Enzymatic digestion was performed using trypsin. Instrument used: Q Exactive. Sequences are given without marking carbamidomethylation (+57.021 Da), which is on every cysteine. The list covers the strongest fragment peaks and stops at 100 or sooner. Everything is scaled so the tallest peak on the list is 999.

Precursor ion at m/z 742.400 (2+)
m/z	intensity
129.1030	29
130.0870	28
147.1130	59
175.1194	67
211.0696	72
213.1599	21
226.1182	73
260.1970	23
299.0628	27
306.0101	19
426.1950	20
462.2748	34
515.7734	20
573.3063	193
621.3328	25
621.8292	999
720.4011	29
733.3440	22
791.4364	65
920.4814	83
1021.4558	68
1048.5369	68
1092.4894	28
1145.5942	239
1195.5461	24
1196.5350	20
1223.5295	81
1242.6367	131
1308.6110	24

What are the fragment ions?
ion	m/z
y1 +R	175.1194
y5	621.3328
y6 +V	720.4011
y7 +A	791.4364
y8 +E	920.4814
y9 +Q	1048.5369
y10 +P	1145.5942
y10^2	573.3063
y11 +P	1242.6367
y11^2	621.8292
y9-H2O^2	515.7734
internal PQ	226.1182
internal PQEA	426.1950

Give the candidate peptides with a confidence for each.
  AGIPPQEAVAFVER - firm

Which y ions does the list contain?
y1, y5, y6, y7, y8, y9, y10 and y11.

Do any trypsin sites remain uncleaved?
None were missed.

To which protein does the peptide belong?
Pyridoxal phosphate homeostasis protein (BruAb1_1788, Q57B79), residues 137 to 150.